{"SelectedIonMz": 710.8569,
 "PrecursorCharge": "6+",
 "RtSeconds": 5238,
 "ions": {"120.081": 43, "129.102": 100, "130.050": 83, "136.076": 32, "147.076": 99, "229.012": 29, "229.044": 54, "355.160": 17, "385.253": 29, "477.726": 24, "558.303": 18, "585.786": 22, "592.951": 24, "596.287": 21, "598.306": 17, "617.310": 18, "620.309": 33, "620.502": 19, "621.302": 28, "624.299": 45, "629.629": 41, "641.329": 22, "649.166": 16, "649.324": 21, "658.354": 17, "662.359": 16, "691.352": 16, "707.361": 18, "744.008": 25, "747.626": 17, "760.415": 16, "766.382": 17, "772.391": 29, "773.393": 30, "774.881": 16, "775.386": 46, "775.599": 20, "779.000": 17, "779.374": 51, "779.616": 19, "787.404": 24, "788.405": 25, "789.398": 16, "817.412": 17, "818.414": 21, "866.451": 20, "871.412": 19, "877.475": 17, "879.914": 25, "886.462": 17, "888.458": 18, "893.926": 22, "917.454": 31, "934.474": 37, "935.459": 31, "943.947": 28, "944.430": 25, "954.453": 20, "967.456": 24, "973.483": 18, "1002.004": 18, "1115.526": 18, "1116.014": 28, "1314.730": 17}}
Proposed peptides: {"KAC(cam)VVHGSDLKDMTSEQLDDILKYHTEIVFARTSPQQ": "90%"}
Modified residues: carbamidomethylation on C3
Calculated monoisotopic mass: 4259.0991 Da
Backbone bonds with an ion: 9 of 36
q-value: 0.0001
Source protein: Sodium/potassium-transporting ATPase subunit alpha-1 (ATP1A1, P05023)
Location: 661-697
Precursor neutral mass: 4259.098 Da
Residues whose order the peaks leave open: K1-V5, H6-D9, L10-K11, D12-E16, L18-D20, I21-V29, A31-Q36
Explained peaks:
- 120.081: imm F
- 130.050: y1-NH3
- 136.076: imm Y
- 147.076: y1
- 355.160: y3-NH3
- 477.726: b9 2+
- 558.303: b5
- 598.306: b11 2+
- 629.629: b17 3+
- 744.008: b20 3+
- 787.404: y7
- 871.412: b16-NH3 2+
- 879.914: b16 2+
- 917.454: y8-NH3
- 934.474: y8
- 943.947: b17 2+
- 954.453: b9
- 1115.526: b20 2+

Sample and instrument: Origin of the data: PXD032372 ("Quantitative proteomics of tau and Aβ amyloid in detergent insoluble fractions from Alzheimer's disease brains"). Derived from Homo sapiens. Sample details: material: frontal cortex; clinical group: Alzheimer's disease. Protease used: Lys-N. Spectra were recorded on Orbitrap Eclipse using HCD fragmentation.